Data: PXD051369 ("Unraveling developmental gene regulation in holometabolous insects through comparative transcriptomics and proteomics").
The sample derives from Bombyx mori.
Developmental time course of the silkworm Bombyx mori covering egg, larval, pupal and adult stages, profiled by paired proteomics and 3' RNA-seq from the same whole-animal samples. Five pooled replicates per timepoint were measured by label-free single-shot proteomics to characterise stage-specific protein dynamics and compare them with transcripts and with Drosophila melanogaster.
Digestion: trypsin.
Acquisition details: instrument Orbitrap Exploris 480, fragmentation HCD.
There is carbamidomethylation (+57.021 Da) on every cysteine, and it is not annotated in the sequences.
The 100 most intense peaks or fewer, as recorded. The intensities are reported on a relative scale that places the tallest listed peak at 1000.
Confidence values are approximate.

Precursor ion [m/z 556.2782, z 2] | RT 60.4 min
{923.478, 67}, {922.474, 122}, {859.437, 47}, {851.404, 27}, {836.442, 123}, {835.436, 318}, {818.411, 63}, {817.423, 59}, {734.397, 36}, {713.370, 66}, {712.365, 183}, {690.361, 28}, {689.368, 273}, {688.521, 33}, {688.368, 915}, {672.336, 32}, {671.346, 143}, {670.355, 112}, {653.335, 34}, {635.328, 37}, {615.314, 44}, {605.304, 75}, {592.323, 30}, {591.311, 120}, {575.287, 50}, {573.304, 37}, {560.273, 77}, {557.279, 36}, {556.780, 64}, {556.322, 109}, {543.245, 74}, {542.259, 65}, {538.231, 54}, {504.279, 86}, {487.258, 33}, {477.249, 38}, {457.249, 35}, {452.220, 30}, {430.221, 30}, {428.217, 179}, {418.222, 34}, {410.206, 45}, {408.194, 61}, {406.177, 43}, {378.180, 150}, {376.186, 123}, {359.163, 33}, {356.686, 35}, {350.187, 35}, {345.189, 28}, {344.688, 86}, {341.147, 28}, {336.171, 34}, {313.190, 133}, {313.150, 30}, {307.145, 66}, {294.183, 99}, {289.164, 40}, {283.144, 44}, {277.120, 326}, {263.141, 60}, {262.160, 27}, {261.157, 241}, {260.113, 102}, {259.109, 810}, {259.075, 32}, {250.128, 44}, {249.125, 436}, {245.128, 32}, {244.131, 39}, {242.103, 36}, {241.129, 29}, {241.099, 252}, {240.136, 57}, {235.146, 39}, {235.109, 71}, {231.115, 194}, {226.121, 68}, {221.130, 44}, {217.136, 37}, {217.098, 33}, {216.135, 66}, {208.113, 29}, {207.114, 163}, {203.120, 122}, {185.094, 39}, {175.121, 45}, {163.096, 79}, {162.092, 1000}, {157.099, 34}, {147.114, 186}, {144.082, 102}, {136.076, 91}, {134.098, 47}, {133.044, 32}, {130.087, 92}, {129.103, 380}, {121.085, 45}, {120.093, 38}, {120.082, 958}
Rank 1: [Acetyl]-FSFPSKDNK
Conf.: 85%
Could also be: none found
Elemental formula: C51H74N12O16
Monoisotopic mass: 1110.5346 Da
Error: +6.5 ppm
Intensity explained: 73%
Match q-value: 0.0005
Peak annotations: 147.114 y1, 261.157 y2, 376.186 y3, 504.279 y4, 591.311 y5, 688.368 y6, 344.688 y6++, 835.436 y7, 418.222 y7++, 922.474 y8, 277.120 b2, 851.404 b7, 129.103 y1-H2O, 130.087 y1-NH3, 244.131 y2-NH3, 359.163 y3-NH3, 487.258 y4-NH3, 573.304 y5-H2O, 670.355 y6-H2O, 671.346 y6-NH3, 336.171 y6-NH3++, 817.423 y7-H2O, 818.411 y7-NH3, 259.109 b2-H2O, 406.177 b3-H2O, 162.092 a1, 249.125 a2, 157.099 int(PS-CO), 185.094 int(PS), 207.114 int(SF-CO), 216.135 int(SK), 217.098 int(SF-H2O), 217.136 int(FP-CO), 235.109 int(SF), 245.128 int(FP), 313.190 int(PSK), 428.217 int(PSKD), 542.259 int(PSKDN), 120.082 immonium F, 121.085 immonium F isotope, 163.096 a1 isotope, 250.128 a2 isotope, 260.113 b2-H2O isotope, 262.160 y2 isotope, 345.189 y6++ isotope, 689.368 y6 isotope, 836.442 y7 isotope, 923.478 y8 isotope